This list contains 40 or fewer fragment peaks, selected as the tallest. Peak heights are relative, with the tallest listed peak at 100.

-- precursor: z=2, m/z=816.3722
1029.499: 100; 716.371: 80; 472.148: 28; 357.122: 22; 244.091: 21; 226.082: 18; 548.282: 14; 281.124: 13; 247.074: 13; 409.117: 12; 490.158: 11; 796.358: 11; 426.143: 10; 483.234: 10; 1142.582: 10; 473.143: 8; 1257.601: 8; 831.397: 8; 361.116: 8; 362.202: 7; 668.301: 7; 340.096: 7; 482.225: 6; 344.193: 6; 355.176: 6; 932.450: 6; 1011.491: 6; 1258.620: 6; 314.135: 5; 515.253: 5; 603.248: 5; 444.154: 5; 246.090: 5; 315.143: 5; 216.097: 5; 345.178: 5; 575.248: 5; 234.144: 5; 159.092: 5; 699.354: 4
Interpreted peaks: imm. W at 159.09 | a2 at 216.10 | b2-H2O at 226.08 | y2 at 234.14 | b2 at 244.09 | internal NM at 246.09 | internal MD at 247.07 | internal PTD at 314.14 | internal WQ at 315.14 | y3-H2O at 344.19 | y3-NH3 at 345.18 | internal PAW at 355.18 | b3-H2O at 357.12 | internal NMD at 361.12 | y3 at 362.20 | b4-H2O at 472.15 | internal PTDPA at 482.23 | internal PAWQ at 483.23 | b4 at 490.16 | y9++ at 515.25 | y4 at 548.28 | a5 at 575.25 | b5 at 603.25 | internal PTDPAW at 668.30 | y6 at 716.37 | y7 at 831.40 | y8 at 932.45 | y9-H2O at 1011.49 | y9 at 1029.50 | y10 at 1142.58 | y11 at 1257.60
ID: ENMDLPTDPAWQSK (prob. 0.99)
Mods: none
Elemental formula: C70H106N18O25S
Precursor error: +0.1 ppm
Cleavages seen: 10 of 13
Observed mass: 1630.730 Da

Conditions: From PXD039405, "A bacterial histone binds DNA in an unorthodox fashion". The sample: organism: Bdellovibrio bacteriovorus; material: cells; extract: whole cell extract; method: Q Exactive, HCD, 120 min gradient. Proteolytic enzyme: trypsin. Fragmentation | HCD.